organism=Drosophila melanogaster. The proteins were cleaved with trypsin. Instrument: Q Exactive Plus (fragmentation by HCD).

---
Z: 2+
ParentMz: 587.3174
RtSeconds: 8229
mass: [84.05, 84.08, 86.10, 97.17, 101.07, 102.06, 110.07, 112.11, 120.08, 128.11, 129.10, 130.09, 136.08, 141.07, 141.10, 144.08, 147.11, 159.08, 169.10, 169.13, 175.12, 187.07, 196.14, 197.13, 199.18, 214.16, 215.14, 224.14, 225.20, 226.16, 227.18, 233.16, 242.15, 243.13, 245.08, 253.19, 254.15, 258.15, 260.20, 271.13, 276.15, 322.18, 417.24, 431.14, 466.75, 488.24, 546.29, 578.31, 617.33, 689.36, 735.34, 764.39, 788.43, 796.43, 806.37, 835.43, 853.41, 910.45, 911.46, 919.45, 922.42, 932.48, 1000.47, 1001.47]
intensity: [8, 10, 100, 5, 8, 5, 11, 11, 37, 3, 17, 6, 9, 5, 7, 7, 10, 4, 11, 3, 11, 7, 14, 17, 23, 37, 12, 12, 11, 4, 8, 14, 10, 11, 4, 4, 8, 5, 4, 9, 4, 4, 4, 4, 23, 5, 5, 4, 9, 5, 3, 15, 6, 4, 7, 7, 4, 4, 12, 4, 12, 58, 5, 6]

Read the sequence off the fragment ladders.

Precursor record: m/z 587.3174 | charge 2+ | neutral mass 1172.620 Da.

Beginning at water plus a proton (19.018), read the y ions from the C-terminus:
y1 175.12: +156.10 = R
y3 417.24: +242.12 = tentatively E + L/I, or K + N, or N + Q, order unknown
y4 546.29: +129.05 = E
y5 617.33: +71.04 = A
y6 764.39: +147.06 = F
y7 835.43: +71.04 = A
y8 932.48: +97.05 = P
Interval from the last y ion to the full peptide (MH+): 241.15 = tentatively L/I + Q, order unknown

So far the sequence reads [241.15]PAFAE[242.12]R, with masses in place of the unread parts.

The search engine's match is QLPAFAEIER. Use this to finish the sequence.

241.15 = QL (calculated 241.143)
242.12 = IE (calculated 242.127)
Calculated mass 1172.619 Da; observed 1172.620 Da.

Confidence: near certain
What each peak is: 84.05 is Imm-E-H2O, 86.10 is Imm-L/I, 101.07 is a1, 102.06 is Imm-E, 120.08 is Imm-F, 141.10 is internal PA-CO, 169.10 is internal PA, 175.12 is y1, 214.16 is a2, 215.14 is internal EI-CO, 224.14 is b2-H2O, 242.15 is b2, 243.13 is internal EI, 322.18 is b3-NH3, 417.24 is y3, 466.75 is y8++, 546.29 is y4, 578.31 is precursor-H2O++, 617.33 is y5, 764.39 is y6, 835.43 is y7, 932.48 is y8